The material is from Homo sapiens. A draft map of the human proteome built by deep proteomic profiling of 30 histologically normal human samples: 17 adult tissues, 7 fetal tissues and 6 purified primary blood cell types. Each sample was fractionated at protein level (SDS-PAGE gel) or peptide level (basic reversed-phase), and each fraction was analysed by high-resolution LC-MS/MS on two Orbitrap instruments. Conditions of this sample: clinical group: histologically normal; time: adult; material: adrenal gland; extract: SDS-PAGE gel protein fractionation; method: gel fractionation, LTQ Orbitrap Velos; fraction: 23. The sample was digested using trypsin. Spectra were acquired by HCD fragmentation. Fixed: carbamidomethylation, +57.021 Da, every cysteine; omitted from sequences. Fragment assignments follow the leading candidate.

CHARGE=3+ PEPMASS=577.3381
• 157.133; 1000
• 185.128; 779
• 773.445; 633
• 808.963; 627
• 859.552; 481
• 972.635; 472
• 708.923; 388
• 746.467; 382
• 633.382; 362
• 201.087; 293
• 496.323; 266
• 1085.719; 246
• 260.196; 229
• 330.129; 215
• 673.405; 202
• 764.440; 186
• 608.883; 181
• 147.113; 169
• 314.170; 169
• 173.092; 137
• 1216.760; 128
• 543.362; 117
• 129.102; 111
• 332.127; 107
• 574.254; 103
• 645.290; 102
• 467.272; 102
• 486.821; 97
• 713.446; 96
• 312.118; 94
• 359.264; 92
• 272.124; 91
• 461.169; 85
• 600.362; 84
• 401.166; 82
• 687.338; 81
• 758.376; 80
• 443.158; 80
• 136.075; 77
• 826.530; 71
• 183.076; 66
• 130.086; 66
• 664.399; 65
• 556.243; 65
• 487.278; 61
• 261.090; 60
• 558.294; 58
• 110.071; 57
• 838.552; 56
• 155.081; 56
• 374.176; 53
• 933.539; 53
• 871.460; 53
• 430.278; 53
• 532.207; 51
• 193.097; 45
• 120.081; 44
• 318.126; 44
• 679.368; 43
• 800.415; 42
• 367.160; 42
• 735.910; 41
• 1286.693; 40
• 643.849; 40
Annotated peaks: y1 = 147.113, y2 = 260.196, y3 = 359.264, y4 = 496.323, y5 = 633.382, y6 = 746.467, y7 = 859.552, y7²⁺ = 430.278, y8 = 972.635, y8²⁺ = 486.821, y9 = 1085.719, y9²⁺ = 543.362, y10 = 1216.760, y10²⁺ = 608.883, y11²⁺ = 673.405, y12²⁺ = 708.923, y13²⁺ = 773.445, y14²⁺ = 808.963, b2 = 185.128, b3 = 314.170, b6 = 645.290, b7 = 758.376, b8 = 871.460, b13²⁺ = 735.910, y1-H2O = 129.102, y1-NH3 = 130.086, y11-H2O²⁺ = 664.399, y13-H2O²⁺ = 764.440, a2 = 157.133, int(AE-CO) = 173.092, int(AE-H2O) = 183.076, int(AE) = 201.087, int(EM) = 261.090, int(AEA) = 272.124, int(EAE-H2O) = 312.118, int(EAE) = 330.129, int(AEM) = 332.127, int(EML) = 374.176, int(AEAE) = 401.166, int(EAEM) = 461.169, int(LHHV) = 487.278, Imm-H = 110.071
Assignment: LAEAEMLLLLHHVLK
Probability: 0.99
Formula: C80H136N20O20S
Explained intensity: 87%
Cleavages seen: 14 of 14
Precursor neutral mass: 1728.992 Da
Residues whose order the peaks leave open: none